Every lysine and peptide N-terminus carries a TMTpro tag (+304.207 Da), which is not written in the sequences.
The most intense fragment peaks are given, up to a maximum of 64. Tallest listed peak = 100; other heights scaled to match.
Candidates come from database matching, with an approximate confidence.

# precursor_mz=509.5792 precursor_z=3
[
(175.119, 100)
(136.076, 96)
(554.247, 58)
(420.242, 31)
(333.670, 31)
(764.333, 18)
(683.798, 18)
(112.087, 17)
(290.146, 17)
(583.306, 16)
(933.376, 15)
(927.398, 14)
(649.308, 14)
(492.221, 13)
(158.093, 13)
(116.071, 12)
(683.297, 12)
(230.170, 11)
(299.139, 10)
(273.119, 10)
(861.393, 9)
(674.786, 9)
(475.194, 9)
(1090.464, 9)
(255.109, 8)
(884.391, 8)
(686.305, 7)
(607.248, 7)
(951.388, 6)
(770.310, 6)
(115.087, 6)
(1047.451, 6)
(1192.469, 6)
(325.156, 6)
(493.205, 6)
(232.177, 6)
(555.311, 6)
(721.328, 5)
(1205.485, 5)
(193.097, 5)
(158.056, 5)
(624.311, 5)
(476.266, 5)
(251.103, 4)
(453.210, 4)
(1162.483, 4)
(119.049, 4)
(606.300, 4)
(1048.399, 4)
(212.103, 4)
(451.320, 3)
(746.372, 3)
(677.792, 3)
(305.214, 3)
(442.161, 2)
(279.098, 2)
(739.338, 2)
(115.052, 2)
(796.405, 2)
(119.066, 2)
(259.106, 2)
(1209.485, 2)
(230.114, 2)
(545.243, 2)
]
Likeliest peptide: DYYDRGYDR, confident
Modifications: only the fixed ones
Calculated mass: 1525.7122 Da
Matched intensity: 68%
Bonds covered: 7 of 8
Protein match: Transformer-2 protein homolog beta (Tra2b, P62996)
Location: 220-228
Observed mass: 1525.716 Da
Peaks accounted for: y1 175.119; y2 290.146; y3 453.210; y5++ 333.670; y8++ 554.247; b1 420.242; b2 583.306; b3 746.372; b4 861.393; y1-NH3 158.093; y2-NH3 273.119; y4-H2O 492.221; y4-NH3 493.205; y5-NH3 649.308; y5-NH3++ 325.156; y6-NH3 764.333; y7-NH3 927.398; y8-NH3 1090.464; y8-H2O++ 545.243; a2 555.311; internal YD-CO 251.103; internal YD 279.098; internal YYD 442.161; imm. R-NH3 112.087; imm. Y 136.076; intact tag 305.214

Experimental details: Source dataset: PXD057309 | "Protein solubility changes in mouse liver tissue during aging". Sample source (organism): Mus musculus. Conditions of this sample: run type: fraction series; material: liver; fraction: 15. Digest: trypsin. For these measurements the instrument was Orbitrap Exploris 480 and fragmentation was done by HCD.